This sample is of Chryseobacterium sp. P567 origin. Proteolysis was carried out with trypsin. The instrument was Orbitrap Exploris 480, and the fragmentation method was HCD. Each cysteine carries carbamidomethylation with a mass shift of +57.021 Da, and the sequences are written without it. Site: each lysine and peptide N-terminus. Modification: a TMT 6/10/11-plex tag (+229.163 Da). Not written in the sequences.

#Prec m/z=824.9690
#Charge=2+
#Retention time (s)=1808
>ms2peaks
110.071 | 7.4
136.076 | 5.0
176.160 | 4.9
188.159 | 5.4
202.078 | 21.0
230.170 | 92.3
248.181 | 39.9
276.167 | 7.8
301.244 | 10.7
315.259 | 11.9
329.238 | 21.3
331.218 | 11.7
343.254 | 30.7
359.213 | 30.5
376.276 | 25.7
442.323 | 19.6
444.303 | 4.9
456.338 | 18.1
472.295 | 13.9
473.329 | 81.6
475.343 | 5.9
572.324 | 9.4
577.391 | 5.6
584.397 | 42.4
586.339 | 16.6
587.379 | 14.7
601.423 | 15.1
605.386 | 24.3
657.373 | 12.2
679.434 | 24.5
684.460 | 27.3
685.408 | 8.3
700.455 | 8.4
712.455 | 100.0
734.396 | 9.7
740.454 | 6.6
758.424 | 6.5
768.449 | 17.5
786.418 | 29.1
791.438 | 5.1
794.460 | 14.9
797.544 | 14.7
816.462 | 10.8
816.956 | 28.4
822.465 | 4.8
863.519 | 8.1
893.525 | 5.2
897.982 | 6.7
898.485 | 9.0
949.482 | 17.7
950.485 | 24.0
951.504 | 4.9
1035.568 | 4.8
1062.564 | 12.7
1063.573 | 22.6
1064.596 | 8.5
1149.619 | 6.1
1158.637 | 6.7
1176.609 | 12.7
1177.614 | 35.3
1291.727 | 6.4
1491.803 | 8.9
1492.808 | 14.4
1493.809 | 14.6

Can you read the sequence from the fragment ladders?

A neutral mass of 1647.923 Da follows from the precursor at m/z 824.9690 with charge 2+.

From a start of water plus a proton (19.018), the y ions read from the C-terminal end:
y1 376.276: +357.258 = K(+229.16)
y2 473.329: +97.053 = P
y4 700.455: +227.126 = a gap, perhaps A + R, or L/I + N, or Q + V
y5 863.519: +163.064 = Y
What remains between the final y ion and the whole peptide (MH+)? 785.41 = an unresolved gap

Starting from a proton (1.007), the b series reads from the N-terminus:
b1 359.213: +358.206 = E with the terminal +229.16
b2 472.295: +113.082 = L/I
b3 586.339: +114.044 = N
b4 657.373: +71.034 = A
b5 786.418: +129.045 = E
b6 949.482: +163.064 = Y
b7 1062.564: +113.082 = L/I
b8 1176.609: +114.045 = N
Whole peptide (MH+, less water) minus the last b ion: 454.31 = a gap, perhaps K(+229.16) + P

Assigned peptide ELNAEYLNPK, theoretical mass 1647.924 Da. The mass differences alone cannot distinguish L from I.

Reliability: confident, 99%
What each peak is:
intact tag	230.170
y2	473.329
b1	359.213
b5	786.418
y1	376.276
b6	949.482
b3	586.339
b2	472.295
b8	1176.609
b7	1062.564
b4	657.373
a1	331.218
parent-NH3++	816.462
y4	700.455
y5	863.519
a5	758.424
imm Y	136.076
a2	444.303